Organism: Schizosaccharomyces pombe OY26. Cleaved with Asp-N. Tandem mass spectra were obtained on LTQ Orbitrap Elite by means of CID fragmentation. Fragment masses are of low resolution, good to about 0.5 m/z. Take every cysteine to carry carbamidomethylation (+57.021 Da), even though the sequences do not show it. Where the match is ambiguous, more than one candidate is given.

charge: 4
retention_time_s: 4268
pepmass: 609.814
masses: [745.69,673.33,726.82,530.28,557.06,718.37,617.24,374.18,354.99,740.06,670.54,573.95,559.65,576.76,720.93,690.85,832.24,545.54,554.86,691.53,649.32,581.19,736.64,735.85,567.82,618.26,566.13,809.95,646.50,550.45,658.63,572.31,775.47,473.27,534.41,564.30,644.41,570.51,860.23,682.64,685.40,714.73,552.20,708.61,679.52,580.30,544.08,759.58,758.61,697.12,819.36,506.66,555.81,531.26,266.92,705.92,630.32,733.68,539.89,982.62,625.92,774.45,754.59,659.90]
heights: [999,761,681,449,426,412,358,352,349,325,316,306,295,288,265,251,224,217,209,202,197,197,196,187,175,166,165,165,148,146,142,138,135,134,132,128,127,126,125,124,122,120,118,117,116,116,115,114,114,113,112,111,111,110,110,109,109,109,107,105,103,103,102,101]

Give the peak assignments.
745.69 [y20+++], 726.82 [b13-H2O++ or y19+++], 530.28 [y5+], 718.37 [y7+], 617.24 [y6+], 374.18 [y3+], 670.54 [y17+++], 573.95 [b15+++], 735.85 [b13++], 618.26 [y6+ 13C], 473.27 [y4+], 860.23 [b15++], 819.36 [y8+], 531.26 [y5+ 13C], 982.62 [b18++], 625.92 [y11++], 754.59 [y13++]

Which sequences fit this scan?
DSGPAPKLYEKFHFTTSGVAQR (confidence 0.99)

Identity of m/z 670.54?
Ion: y17+++. m/z: 670.54. Corresponds to the last 17 residues (PKLYEKFHFTTSGVAQR), charge 3+.